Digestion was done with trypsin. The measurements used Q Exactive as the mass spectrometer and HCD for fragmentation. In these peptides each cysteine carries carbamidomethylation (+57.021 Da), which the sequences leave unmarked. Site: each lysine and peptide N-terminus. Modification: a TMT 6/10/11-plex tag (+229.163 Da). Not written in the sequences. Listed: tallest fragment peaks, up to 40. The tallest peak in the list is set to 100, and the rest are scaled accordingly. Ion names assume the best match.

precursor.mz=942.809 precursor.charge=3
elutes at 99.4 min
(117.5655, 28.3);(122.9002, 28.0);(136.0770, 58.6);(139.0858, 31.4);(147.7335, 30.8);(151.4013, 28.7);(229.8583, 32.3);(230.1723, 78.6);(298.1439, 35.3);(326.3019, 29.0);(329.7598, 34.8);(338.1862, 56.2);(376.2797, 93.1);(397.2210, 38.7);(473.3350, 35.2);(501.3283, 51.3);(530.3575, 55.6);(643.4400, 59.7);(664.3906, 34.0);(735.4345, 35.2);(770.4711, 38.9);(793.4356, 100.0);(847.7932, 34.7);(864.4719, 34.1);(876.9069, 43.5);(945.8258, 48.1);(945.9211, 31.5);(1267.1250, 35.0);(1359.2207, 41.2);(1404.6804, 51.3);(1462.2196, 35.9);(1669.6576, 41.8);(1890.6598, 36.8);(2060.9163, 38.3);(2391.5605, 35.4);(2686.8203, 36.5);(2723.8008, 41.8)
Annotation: 338.19 -> y2 +YR | 1404.68 -> y11 | 501.33 -> b3 +SAL | 664.39 -> b4 +Y | 793.44 -> b5 +E | 864.47 -> b6 +A | 473.34 -> a3 | 136.08 -> Y immonium | 230.17 -> cleaved tag
Best hit: SALYEAQEAVMPEIQEQINDYR (0.90)
Modifications: only the fixed ones
Elemental formula: C120[13C]4H193N30[15N]O42S
Share of listed intensity explained: 31%
Bond coverage: 6 of 21
Measured neutral mass: 2825.405 Da